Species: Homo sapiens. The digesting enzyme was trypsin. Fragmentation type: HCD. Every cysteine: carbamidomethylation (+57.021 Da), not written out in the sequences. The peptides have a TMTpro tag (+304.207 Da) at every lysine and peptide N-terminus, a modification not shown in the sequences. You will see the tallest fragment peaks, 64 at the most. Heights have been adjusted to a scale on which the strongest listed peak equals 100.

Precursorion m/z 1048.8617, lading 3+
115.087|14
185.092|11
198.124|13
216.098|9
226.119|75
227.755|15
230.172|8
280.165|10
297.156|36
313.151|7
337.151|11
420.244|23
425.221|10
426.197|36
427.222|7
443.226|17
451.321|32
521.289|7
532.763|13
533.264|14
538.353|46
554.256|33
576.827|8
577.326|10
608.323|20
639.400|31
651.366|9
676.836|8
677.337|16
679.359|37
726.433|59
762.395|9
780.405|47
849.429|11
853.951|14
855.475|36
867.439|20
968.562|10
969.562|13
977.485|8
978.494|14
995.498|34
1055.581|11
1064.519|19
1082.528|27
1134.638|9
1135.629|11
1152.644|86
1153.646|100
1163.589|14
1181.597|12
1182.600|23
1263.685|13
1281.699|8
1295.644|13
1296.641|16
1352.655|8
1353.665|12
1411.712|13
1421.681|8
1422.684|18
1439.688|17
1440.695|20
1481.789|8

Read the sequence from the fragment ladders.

The precursor ion at m/z 1048.8617 carries charge 3+, so its neutral mass is 3143.563 Da.

For the y series, read from the C-terminus and start from water plus a proton (19.018):
y1 451.321: +432.303 = K(+304.21)
y2 538.353: +87.032 = S
y3 639.400: +101.047 = T
y4 726.433: +87.033 = S
y5 855.475: +129.042 = E
y6 968.562: +113.087 = L/I
y8 1152.644: +184.082 = a gap that fits P + S (order open)
Subtracting the last y ion from MH+: 1991.93 = a gap of unknown composition

b series, N-terminal end first, starting from the mass of a proton (1.007):
b1 420.244: +419.237 = D with the terminal +304.21
b2 521.289: +101.045 = T
b3 608.323: +87.034 = S
b4 679.359: +71.036 = A
b5 780.405: +101.046 = T
b6 867.439: +87.034 = S
b7 995.498: +128.059 = Q
b8 1082.528: +87.030 = S
b9 1181.597: +99.069 = V
b10 1295.644: +114.047 = N
b11 1352.655: +57.011 = G
b12 1439.688: +87.033 = S

Between the cleavages of b 1439.688 and y 1152.644, by the precursor mass: 553.25 = a gap of unknown composition

Partial sequence: DTSATSQSVNGS<553.25><184.082>LESTSK. L = Leu or Ile.

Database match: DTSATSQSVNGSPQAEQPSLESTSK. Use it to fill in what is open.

553.25: PQAEQ, 553.250 by calculation
184.082: PS, 184.085 by calculation
Peptide mass: 3143.572 Da (calculated).

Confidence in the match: 0.99
Assignments:
185.092  SP internal
198.124  PQ-CO internal
216.098  SQ internal
226.119  PQ internal
297.156  PQA internal
313.151  SPQ internal
420.244  b1
426.197  PQAE internal
427.222  PSLE internal
451.321  y1
521.289  b2
538.353  y2
554.256  PQAEQ internal
576.827  y8 2+
577.326  y8 2+ isotope
608.323  b3
639.400  y3
651.366  a4
679.359  b4
726.433  y4
762.395  b5-H2O
780.405  b5
849.429  b6-H2O
855.475  y5
867.439  b6
968.562  y6
977.485  b7-H2O
995.498  b7
1064.519  b8-H2O
1082.528  b8
1134.638  y8-H2O
1152.644  y8
1153.646  y8 isotope
1163.589  b9-H2O
1181.597  b9
1263.685  y9-NH3
1295.644  b10
1296.641  b10 isotope
1352.655  b11
1353.665  b11 isotope
1421.681  b12-H2O
1439.688  b12
1440.695  b12 isotope